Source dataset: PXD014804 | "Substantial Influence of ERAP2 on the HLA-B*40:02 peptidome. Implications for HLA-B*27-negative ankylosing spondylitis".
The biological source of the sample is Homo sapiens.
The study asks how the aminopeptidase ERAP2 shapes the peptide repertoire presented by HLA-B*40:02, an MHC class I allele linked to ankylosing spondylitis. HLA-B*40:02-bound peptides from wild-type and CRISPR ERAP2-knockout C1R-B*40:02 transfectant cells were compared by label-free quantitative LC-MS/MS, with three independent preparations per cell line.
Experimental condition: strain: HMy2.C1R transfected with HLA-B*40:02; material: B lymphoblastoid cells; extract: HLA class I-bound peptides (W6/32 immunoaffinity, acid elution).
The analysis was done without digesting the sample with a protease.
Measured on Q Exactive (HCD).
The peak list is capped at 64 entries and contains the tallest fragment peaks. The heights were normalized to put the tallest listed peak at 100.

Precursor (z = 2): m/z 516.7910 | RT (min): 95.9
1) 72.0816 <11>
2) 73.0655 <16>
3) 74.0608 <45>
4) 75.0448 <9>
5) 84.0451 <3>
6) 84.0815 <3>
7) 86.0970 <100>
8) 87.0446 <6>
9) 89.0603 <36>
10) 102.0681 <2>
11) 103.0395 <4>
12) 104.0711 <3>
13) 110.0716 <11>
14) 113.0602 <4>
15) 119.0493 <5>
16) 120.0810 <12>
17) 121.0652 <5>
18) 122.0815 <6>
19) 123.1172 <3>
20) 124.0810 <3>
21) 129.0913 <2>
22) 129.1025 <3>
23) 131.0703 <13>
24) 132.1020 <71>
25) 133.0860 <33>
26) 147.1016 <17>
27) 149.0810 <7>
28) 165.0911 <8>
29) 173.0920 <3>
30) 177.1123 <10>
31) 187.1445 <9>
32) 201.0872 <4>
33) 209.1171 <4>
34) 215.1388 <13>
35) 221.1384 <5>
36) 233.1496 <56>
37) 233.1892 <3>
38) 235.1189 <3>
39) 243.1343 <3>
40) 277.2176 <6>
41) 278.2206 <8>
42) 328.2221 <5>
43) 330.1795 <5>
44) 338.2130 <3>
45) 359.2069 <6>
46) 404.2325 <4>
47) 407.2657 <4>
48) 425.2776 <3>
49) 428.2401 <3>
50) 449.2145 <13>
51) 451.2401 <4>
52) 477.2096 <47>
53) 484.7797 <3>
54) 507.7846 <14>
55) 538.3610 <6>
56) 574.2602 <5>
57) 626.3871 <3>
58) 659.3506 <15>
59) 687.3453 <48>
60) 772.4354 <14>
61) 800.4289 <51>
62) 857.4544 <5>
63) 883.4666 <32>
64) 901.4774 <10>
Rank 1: [-17.0265]-QEVHPLLTL
Match probability: 99%
Mods: cyclisation to pyroglutamate on the N-terminus; Elemental formula: C48H77N11O14; Monoisotopic mass: 1031.5651 Da; Share of listed intensity explained: 67%; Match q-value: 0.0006; Protein match: MAU2 chromatid cohesion factor homolog (MAU2, Q9Y6X3); Taxon: Homo sapiens; Neutral mass: 1031.567 Da
Fragment ions: Imm-V at 72.0816, Imm-T at 74.0608, a1 at 84.0451, Imm-L/I at 86.0970, Imm-H at 110.0716, y1 at 132.1020, y2-18 at 215.1388, y2 at 233.1496, internal-HP at 235.1189, y3-18 at 328.2221, y6-18^2 at 338.2130, internal-PLLT at 425.2776, a4 at 449.2145, b8^2 at 451.2401, b4 at 477.2096, p-18^2 at 507.7846, y5-18 at 538.3610, b5 at 574.2602, a6 at 659.3506, b6 at 687.3453, a7 at 772.4354, b7 at 800.4289, b8-18 at 883.4666, b8 at 901.4774